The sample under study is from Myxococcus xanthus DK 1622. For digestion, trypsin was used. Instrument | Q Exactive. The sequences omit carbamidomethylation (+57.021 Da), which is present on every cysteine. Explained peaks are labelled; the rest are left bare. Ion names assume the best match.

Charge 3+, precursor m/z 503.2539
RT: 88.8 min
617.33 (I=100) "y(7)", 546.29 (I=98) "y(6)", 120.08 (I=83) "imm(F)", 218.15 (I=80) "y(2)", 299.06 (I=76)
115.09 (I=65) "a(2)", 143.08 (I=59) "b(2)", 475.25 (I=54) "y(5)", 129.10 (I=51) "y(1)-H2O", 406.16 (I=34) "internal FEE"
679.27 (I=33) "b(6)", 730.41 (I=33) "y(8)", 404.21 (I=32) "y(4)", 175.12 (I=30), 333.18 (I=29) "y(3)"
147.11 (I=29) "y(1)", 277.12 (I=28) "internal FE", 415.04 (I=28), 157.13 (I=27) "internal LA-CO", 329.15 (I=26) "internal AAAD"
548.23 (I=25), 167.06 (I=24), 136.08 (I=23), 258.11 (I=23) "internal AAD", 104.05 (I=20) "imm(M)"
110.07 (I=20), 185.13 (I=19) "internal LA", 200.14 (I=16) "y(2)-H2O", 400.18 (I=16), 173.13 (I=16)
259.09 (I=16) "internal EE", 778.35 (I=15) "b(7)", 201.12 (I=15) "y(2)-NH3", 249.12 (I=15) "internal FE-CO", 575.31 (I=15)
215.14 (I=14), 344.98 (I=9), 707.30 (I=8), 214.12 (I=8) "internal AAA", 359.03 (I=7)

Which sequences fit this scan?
{"AAFEEMVLAAAADAK": "secure"}

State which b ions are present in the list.
b2, b6 and b7.

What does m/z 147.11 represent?
m/z 147.11 corresponds to y(1), i.e. the last residue (K), charge 1+.